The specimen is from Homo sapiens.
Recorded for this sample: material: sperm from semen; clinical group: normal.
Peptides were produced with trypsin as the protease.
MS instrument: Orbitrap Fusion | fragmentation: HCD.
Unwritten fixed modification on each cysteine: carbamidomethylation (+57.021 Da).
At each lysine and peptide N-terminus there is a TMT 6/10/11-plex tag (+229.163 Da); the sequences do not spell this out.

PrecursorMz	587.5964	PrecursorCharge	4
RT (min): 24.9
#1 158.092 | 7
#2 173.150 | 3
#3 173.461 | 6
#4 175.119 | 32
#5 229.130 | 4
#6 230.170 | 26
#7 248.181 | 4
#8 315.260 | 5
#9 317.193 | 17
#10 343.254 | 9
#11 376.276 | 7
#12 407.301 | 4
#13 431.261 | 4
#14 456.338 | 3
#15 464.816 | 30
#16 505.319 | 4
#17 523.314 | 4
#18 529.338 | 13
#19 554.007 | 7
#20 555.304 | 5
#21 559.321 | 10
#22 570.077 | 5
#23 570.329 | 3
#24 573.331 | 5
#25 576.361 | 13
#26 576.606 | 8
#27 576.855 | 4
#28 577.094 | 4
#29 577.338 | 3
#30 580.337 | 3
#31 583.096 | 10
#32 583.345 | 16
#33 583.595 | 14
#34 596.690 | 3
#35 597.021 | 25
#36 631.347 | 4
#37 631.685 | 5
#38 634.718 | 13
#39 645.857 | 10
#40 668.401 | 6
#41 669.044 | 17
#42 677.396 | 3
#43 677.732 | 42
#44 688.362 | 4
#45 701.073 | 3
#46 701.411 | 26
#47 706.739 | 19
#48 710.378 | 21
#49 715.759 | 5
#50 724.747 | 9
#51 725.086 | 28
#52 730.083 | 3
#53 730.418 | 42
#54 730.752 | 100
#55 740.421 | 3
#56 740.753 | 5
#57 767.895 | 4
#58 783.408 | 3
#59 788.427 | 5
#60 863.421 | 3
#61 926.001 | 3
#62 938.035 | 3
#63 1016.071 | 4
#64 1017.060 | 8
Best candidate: ILKDEMNKEIEAAR (confidence 0.99)
Formula: C94[13C]12H182N23[15N]3O30S; Precursor mass error: +0.7 ppm; Matched intensity: 57%; Bond coverage: 13 of 13; Protein: Outer dense fiber protein 2 (ODF2, Q5BJF6); Location: 573-586; Residues the ladder does not order: none
Peak annotations:
* 175.119 = y1
* 317.193 = y3
* 559.321 = y5
* 688.362 = y6
* 523.314 = y7++
* 580.337 = y8++
* 645.857 = y9++
* 710.378 = y10++
* 767.895 = y11++
* 631.347 = y12+++
* 669.044 = y13+++
* 343.254 = b1
* 456.338 = b2
* 407.301 = b3++
* 464.816 = b4++
* 529.338 = b5++
* 554.007 = b8+++
* 597.021 = b9+++
* 634.718 = b10+++
* 677.732 = b11+++
* 701.411 = b12+++
* 725.086 = b13+++
* 158.092 = y1-NH3
* 229.130 = y2-NH3
* 315.260 = a1
* 583.096 = precursor-H2O++++
* 583.345 = precursor-NH3++++
* 230.170 = intact tag
* 583.595 = precursor-NH3++++ iso1
* 631.685 = y12+++ iso1